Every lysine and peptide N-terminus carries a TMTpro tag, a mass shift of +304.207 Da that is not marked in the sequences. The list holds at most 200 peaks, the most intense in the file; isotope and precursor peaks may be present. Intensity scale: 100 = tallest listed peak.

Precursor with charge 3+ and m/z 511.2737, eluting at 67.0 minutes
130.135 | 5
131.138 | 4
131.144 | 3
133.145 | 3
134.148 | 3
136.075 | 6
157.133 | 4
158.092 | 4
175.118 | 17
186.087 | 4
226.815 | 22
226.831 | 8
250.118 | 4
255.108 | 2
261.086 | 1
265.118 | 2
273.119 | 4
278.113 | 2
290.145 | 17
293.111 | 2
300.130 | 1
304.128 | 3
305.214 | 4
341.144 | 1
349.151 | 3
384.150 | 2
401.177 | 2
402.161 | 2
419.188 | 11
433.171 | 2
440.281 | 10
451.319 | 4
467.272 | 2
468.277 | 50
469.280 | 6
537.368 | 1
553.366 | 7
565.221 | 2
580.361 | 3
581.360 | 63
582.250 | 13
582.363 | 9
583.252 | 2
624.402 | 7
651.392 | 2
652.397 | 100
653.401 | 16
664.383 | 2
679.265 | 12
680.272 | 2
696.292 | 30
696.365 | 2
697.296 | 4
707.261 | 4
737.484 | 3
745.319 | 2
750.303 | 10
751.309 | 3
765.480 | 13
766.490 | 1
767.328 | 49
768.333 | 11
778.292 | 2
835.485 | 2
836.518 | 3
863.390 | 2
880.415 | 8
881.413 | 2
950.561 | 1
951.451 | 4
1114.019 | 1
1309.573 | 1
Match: YLAIANYEDR
Reliability: secure
Modifications: only the fixed ones
Elemental formula: C63[13C]7H107N15[15N]2O21
Mass error: -0.7 ppm
Neutral mass: 1530.799 Da
Annotated peaks: 652.397 [b3] | 581.360 [b2] | 468.277 [b1] | 767.328 [y6] | 696.292 [y5] | 175.118 [y1] | 290.145 [y2] | 653.401 [b3 13C] | 765.480 [b4] | 582.250 [y4] | 679.265 [y5-NH3] | 419.188 [y3] | 768.333 [y6 13C] | 750.303 [y6-NH3] | 440.281 [a1] | 582.363 [b2 13C] | 880.415 [y7] | 624.402 [a3] | 553.366 [a2] | 136.075 [imm. Y] | 469.280 [b1 13C] | 130.135 [tag reporter] | 305.214 [tag ion] | 697.296 [y5 13C] | 131.138 [tag reporter] | 273.119 [y2-NH3] | 186.087 [int. AN] | 951.451 [y8] | 158.092 [y1-NH3] | 250.118 [int. NY-CO] | 133.145 [tag reporter] | 131.144 [tag reporter] | 134.148 [tag reporter] | 737.484 [a4] | 836.518 [b5] | 751.309 [y6-NH3 13C] | 349.151 [int. ANY] | 583.252 [y4 13C] | 863.390 [y7-NH3] | 402.161 [y3-NH3] | 565.221 [y4-NH3] | 680.272 [y5-NH3 13C] | 401.177 [y3-H2O] | 278.113 [int. NY] | 293.111 [int. YE] | 881.413 [y7 13C] | 265.118 [int. YE-CO] | 766.490 [b4 13C] | 950.561 [b6]

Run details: The proteins were cleaved with trypsin. The instrument was Orbitrap Fusion Lumos.